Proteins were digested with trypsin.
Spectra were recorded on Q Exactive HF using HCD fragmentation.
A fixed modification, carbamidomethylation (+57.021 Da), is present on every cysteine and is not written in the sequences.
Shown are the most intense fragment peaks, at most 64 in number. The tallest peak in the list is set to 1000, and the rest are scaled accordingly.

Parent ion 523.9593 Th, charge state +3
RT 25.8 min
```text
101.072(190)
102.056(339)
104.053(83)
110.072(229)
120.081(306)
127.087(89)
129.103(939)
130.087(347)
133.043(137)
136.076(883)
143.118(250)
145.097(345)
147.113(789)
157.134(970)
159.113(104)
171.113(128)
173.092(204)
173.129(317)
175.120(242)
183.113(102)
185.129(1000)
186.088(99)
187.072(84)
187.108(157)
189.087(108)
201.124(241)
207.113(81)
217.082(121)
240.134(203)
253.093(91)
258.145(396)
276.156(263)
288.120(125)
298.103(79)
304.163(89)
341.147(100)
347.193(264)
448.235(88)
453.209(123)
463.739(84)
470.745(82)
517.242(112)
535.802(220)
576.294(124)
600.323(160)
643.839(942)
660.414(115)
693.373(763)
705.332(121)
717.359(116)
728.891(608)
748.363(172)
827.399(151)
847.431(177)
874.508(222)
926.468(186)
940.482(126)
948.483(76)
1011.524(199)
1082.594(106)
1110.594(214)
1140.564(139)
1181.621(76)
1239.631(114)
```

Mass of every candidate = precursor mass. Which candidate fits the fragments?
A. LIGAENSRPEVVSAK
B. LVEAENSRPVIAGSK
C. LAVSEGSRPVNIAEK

C = LAVSEGSRPVNIAEK. b and y ions matched: 3 for A, 2 for B and 10 for C.

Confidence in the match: 0.99
Explained peaks:
imm. E 102.056
y1-H2O 129.103
y1-NH3 130.087
internal AV-CO 143.118
y1 147.113
a2 157.134
internal VS-CO 159.113
internal AV 171.113
b2 185.129
internal EG 187.072
internal VS 187.108
internal SE-CO 189.087
internal SE 217.082
y2-H2O 258.145
y2 276.156
y3 347.193
y10²⁺ 535.802
y11²⁺ 600.323
y12²⁺ 643.839
y13²⁺ 693.373
y14²⁺ 728.891
a11 1082.594
b11 1110.594
y11-H2O 1181.621